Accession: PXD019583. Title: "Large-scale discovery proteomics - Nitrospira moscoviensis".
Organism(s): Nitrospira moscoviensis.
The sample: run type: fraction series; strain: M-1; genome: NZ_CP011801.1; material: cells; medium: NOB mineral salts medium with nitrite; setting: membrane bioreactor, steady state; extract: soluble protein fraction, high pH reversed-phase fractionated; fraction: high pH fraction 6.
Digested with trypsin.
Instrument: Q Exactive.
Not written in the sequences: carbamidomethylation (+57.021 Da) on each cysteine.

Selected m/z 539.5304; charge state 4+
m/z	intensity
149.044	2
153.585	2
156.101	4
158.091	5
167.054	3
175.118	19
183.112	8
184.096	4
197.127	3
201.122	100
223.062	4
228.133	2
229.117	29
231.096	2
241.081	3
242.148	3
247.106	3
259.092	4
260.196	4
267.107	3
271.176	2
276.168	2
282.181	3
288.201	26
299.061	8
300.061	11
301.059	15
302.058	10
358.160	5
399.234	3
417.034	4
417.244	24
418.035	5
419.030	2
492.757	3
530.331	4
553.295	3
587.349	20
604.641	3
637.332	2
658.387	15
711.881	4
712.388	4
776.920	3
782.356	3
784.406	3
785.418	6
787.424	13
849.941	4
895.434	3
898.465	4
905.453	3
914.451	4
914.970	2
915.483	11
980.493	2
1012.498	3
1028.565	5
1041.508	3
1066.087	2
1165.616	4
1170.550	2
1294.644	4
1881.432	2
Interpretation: DLVEEFKEHLQEAGIEIR (confidence 99%)
PTMs: none; Chemical formula: C95H151N25O32; Precursor mass error: -1.5 ppm; Intensity explained: 71%; Cleavages seen: 16 of 17; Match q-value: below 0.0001; Taxon: Nitrospira moscoviensis; Precursor neutral mass: 2154.092 Da; Residues whose order the peaks leave open: D1-L2
Assigned peaks:
158.091	y1-17
175.118	y1
201.122	a2
229.117	b2
231.096	int. EE-28
241.081	int. EE-18
242.148	int. LQ
259.092	int. EE
267.107	int. EH
271.176	y2-17
276.168	int. FK
288.201	y2
358.160	int. VEE
399.234	y3-18
417.244	y3
530.331	y4
587.349	y5
658.387	y6
711.881	y12(2+)
712.388	y12(2+) iso1
785.418	y13(2+)
787.424	y7
849.941	y14(2+)
898.465	y8-17
905.453	y15-18(2+)
914.451	y15(2+)
915.483	y8
1028.565	y9
1165.616	y10
1294.644	y11